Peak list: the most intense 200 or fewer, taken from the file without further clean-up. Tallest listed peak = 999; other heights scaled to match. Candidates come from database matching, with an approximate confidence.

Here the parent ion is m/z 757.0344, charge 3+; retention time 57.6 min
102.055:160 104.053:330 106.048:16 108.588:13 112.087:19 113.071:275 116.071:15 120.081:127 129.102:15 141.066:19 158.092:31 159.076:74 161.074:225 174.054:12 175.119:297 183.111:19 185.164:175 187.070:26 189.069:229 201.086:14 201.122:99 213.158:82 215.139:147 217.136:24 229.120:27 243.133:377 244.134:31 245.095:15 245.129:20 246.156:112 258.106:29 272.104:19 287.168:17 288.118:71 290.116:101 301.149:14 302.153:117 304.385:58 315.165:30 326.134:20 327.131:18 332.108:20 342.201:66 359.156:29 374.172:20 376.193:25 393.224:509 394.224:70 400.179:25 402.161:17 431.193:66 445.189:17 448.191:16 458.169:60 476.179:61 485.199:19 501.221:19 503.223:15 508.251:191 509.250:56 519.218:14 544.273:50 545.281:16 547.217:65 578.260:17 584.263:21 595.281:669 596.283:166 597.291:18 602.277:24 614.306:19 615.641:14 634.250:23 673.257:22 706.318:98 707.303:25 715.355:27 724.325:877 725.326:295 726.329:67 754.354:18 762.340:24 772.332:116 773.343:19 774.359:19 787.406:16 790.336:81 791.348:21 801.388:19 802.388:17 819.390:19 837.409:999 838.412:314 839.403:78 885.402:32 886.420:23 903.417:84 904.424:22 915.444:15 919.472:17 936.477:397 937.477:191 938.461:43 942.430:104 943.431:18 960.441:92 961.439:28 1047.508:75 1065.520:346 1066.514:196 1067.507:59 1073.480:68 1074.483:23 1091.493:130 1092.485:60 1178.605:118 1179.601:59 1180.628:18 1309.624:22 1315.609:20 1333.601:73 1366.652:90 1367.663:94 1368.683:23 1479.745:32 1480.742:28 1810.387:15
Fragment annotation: y1 at 175.119 | y2 at 246.156 | y3 at 393.224 | y4 at 508.251 | y5 at 595.281 | y6 at 724.325 | y7 at 837.409 | y8 at 936.477 | y9 at 1065.520 | y10 at 1178.605 | y12 at 1366.652 | y13 at 1479.745 | b2 at 189.069 | b3 at 290.116 | b5 at 476.179 | b6 at 547.217 | b7 at 634.250 | b9 at 790.336 | b10 at 903.417 | b11 at 960.441 | b12 at 1091.493 | b14 at 1333.601 | y1-NH3 at 158.092 | y3-NH3 at 376.193 | y5-NH3 at 578.260 | y6-H2O at 706.318 | y6-NH3 at 707.303 | y7-H2O at 819.390 | y9-H2O at 1047.508 | b3-H2O at 272.104 | b5-H2O at 458.169 | b8-H2O at 673.257 | b9-H2O at 772.332 | b10-H2O at 885.402 | b11-H2O at 942.430 | b12-H2O at 1073.480 | b14-H2O at 1315.609 | a2 at 161.074 | a6 at 519.218 | a9 at 762.340 | internal TG-H2O at 141.066 | internal TG at 159.076 | internal VI-CO at 185.164 | internal GE at 187.070 | internal EA at 201.086 | internal EV-CO at 201.122 | internal VI at 213.158 | internal LE-CO at 215.139 | internal ML-CO at 217.136 | internal EV at 229.120 | internal LE at 243.133 | internal ML at 245.129 | internal GEA at 258.106 | internal TGE at 288.118 | internal IGM at 302.153 | internal ASGV at 315.165 | internal ESD at 332.108 | internal LEV at 342.201 | internal TGEA at 359.156 | internal MLE at 374.172 | internal GMLE at 431.193 | internal IESD at 445.189 | imm E at 102.055 | imm M at 104.053 | imm R-NH3 at 112.087 | imm F at 120.081 | y3 iso1 at 394.224 | y4 iso1 at 509.250 | y5 iso1 at 596.283 | y5 iso2 at 597.291 | y6 iso1 at 725.326 | y6 iso2 at 726.329 | y7 iso1 at 838.412 | b10 iso1 at 904.424 | y8 iso1 at 937.477 | b11-H2O iso1 at 943.431 | b11 iso1 at 961.439 | b12-H2O iso1 at 1074.483 | y10 iso1 at 1179.601 | y12 iso1 at 1367.663 | y13 iso1 at 1480.742
Call: GMTGEASGVIGMLEVIESDFAR
Reliability: 99%
Mods: none | Elemental formula: C96H157N25O34S2 | Intensity explained: 87% | Bond coverage: 18 of 21 | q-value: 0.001 | Residues whose order the peaks leave open: G1-M2, G4-E5, G8-V9

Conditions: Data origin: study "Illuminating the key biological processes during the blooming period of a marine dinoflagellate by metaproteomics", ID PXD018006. Biological source: Prorocentrum donghaiense. Sample conditions: material: cells (field phytoplankton); setting: coastal sea, dinoflagellate bloom area; extract: tryptic peptides, high-pH reversed-phase fraction. Enzyme used for proteolysis: trypsin. Fragmentation: HCD; instrument: Q Exactive HF.